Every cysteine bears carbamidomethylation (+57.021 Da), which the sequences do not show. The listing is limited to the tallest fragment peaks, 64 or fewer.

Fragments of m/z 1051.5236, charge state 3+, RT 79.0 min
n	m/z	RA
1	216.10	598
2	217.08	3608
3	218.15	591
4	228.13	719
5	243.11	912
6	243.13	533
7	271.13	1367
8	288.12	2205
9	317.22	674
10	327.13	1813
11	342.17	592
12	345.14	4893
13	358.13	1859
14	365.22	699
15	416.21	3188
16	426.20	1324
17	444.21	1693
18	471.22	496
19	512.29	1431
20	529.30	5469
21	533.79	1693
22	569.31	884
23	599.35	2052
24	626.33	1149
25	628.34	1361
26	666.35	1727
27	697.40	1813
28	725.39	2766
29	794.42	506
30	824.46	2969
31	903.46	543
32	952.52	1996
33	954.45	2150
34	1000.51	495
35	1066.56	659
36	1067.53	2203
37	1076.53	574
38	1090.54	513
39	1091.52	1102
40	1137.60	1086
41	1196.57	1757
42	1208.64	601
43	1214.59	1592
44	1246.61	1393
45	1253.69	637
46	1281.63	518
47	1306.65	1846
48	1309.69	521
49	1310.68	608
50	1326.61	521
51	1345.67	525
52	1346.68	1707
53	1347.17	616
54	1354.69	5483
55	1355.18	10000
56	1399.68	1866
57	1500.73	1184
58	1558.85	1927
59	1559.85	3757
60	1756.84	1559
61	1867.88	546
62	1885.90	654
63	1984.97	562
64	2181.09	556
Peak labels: 218.15 [y2 +AK] | 317.22 [y3 +V] | 529.30 [y5 +PD] | 666.35 [y6 +H] | 794.42 [y7 +Q] | 954.45 [y8 +C] | 1067.53 [y9 +L] | 1214.59 [y10 +F] | 1399.68 [y12 +GQ] | 1500.73 [y13 +T] | 1756.84 [y17] | 1885.90 [y18 +Q[Deamidated]] | 1984.97 [y19 +V] | 1306.65 [y25(2+)] | 1355.18 [y26(2+) +P] | 217.08 [b2 +SE] | 288.12 [b3 +A] | 345.14 [b4 +G] | 444.21 [b5 +V] | 1196.57 [y10-H2O] | 1867.88 [y18-H2O] | 1090.54 [y21-H2O(2+)] | 1346.68 [y26-NH3(2+)] | 327.13 [b4-H2O] | 426.20 [b5-H2O] | 2181.09 [b23-H2O] | 416.21 [a5] | 228.13 [int AGV] | 365.22 [int PPGL] | 512.29 [int PPGLF] | 626.33 [int PPGLFN] | 628.34 [int PGLFNV]
Rank 1: SEAGVPPGLFNVVQ[Deamidated]GGAATGQFLCQHPDVAK, probability 50% / SEAGVPPGLFNVVQGGAATGQFLCQHPDVAK via the M+1 peak, probability 40% / SEAGVPPGLFN[Deamidated]VVQGGAATGQFLCQHPDVAK, probability 10%
From protein: 4-trimethylaminobutyraldehyde dehydrogenase (ALDH9A1, P49189)
Organism: Homo sapiens
Precursor neutral mass: 3151.549 Da

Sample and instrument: Sample origin: Homo sapiens. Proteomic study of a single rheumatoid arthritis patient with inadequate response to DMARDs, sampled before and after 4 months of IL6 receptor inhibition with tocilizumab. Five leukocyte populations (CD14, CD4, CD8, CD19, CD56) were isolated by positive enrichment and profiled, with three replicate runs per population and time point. Recorded for this sample: clinical group: rheumatoid arthritis; material: CD4+ T cells; treatment: tocilizumab; time: 4 months; method: LC-MS/MS Q Exactive. Fragmentation was done with HCD.